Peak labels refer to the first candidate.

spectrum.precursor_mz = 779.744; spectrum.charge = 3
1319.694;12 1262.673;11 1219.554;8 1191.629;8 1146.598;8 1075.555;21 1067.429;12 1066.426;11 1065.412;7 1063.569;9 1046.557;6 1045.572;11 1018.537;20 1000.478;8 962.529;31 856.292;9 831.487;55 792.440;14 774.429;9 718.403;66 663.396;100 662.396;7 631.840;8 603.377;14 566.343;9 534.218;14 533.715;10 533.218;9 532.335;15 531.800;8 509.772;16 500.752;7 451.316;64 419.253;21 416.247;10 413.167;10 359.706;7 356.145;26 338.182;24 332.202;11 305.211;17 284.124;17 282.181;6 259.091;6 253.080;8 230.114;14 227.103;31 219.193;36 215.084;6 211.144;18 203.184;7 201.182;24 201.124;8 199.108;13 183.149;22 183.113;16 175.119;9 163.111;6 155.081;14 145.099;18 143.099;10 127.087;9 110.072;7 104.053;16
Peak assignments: 451.316 [y1+ +K(+304.21)] | 566.343 [y2+ +D] | 663.396 [y3+ +P] | 332.202 [y3++] | 792.440 [y4+ +E] | 1018.537 [y6+ +PE] | 509.772 [y6++] | 1075.555 [y7+ +G] | 1146.598 [y8+ +A] | 419.253 [b1+ +(+304.21)-N] | 532.335 [b2+ +I] | 603.377 [b3+ +A] | 718.403 [b4+ +D] | 831.487 [b5+ +L] | 962.529 [b6+ +M] | 1063.569 [b7+ +T] | 1191.629 [b8+ +Q] | 1262.673 [b9+ +A] | 1319.694 [b10+ +G] | 774.429 [y4-H2O+] | 1045.572 [b7-H2O+] | 1046.557 [b7-NH3+] | 127.087 [int GP-CO] | 155.081 [int GP] | 199.108 [int PE-CO] | 227.103 [int PE] | 230.114 [int TQ] | 259.091 [int EE] | 284.124 [int GPE] | 356.145 [int PEE] | 413.167 [int GPEE] | 104.053 [immonium M] | 305.211 [tag ion]
Possible peptides:
1. (+304.21)-NIADLMTQAGPEEPDK(+304.21) (very high, 99%)
Elemental formula: C86[13C]14H165N25[15N]2O34S
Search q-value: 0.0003
Protein: Putative heat shock factor-binding protein 1-like (C7M84_015315, A0A3R7PCG6)
Neutral mass: 2336.210 Da

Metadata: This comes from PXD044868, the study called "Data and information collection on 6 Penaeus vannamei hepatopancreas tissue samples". Biological source: Penaeus vannamei. Experimental condition: material: hepatopancreas; treatment: white spot syndrome virus infection; time: 12 h post infection. The protease here was trypsin. Instrument for these spectra: Q Exactive HF.